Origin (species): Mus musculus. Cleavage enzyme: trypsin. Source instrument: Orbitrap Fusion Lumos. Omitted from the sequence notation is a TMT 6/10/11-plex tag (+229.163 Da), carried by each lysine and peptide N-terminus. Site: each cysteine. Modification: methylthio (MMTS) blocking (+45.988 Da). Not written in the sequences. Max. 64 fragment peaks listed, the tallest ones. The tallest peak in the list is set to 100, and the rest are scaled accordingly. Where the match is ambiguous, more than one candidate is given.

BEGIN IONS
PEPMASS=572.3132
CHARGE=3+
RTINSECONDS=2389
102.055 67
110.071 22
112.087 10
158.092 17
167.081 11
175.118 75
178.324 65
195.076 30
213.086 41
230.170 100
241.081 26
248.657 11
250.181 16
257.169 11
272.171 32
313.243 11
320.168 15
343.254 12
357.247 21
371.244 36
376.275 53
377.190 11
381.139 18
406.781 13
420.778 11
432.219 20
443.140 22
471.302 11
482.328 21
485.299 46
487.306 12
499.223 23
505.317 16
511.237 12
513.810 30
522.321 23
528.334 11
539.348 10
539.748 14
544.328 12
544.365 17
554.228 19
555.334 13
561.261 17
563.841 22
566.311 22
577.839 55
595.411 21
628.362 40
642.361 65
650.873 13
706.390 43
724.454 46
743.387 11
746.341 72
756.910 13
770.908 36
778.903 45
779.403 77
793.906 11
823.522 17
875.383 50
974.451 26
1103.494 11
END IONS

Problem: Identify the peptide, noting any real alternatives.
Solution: LRLEVEGQEQER, probability 99%

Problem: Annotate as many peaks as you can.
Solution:
ion	m/z
tag ion	230.170
y1	175.118
y6	746.341
imm E	102.055
b9^2	642.361
b8^2	577.839
y7	875.383
b4-17	724.454
b6^2	485.299
b10^2	706.390
b11^2	770.908
b4^2	371.244
b7^2	513.810
y8	974.451
p-18^3	566.311
b3-17	595.411
b2-17	482.328
y3	432.219
y4	561.261
y1-17	158.092
b5-17	823.522
b2^2	250.181
b1	343.254
y9	1103.494
b5^2	420.778
imm R-17	112.087

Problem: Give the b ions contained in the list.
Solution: b1, b2, b4, b5, b6, b7, b8, b9, b10 and b11.

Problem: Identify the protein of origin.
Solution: Caldesmon 1 (Cald1, E9QA15), residues 268 to 279.

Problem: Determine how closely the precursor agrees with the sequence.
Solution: That is an error of -2.0 ppm, since the calculated m/z is 572.3144.

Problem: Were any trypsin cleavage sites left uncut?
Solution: Cleavage was missed after R2, for a total of 1.